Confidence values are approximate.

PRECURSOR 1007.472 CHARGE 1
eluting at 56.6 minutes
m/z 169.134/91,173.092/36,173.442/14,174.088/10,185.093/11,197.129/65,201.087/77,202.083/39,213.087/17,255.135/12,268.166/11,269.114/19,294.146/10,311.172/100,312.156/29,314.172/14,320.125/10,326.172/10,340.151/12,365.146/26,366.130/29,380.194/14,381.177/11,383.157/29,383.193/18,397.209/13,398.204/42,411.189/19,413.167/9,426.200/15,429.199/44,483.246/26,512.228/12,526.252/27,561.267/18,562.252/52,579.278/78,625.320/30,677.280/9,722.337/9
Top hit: AELDPVNSY
Estimated confidence: very high
PTMs: none
Elemental formula: C44H66N10O17
Monoisotopic mass: 1006.4607 Da
Matched intensity: 82%
Bonds covered: 6 of 8
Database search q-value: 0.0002
Protein match: Zinc finger protein 516 (ZNF516, Q92618)
Position in protein: 408-416
Identified fragments:
269.114 y2+
383.157 y3+
579.278 y5+
201.087 b2+
314.172 b3+
429.199 b4+
526.252 b5+
625.320 b6+
365.146 y3-H2O+
561.267 y5-H2O+
562.252 y5-NH3+
677.280 y6-NH3+
411.189 b4-H2O+
722.337 b7-NH3+
173.092 a2+
169.134 int PV-CO
174.088 int NS-CO
185.093 int DP-CO
197.129 int PV
202.083 int NS
213.087 int DP
311.172 int PVN
312.156 int DPV
326.172 int LDP
398.204 int PVNS
426.200 int DPVN

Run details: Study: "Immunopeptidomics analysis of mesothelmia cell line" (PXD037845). The specimen is from Homo sapiens. Cryomilled cells lysed in IGEPAL buffer; HLA-I complexes captured with W6/32 antibody, eluted with 10% acetic acid, RP-HPLC fractionated into 48 fractions concatenated to 10; nanoLC C18 Orbitrap Fusion DDA, HCD, no enzyme. Digestion protocol: none (no protease). Instrument = Orbitrap Fusion.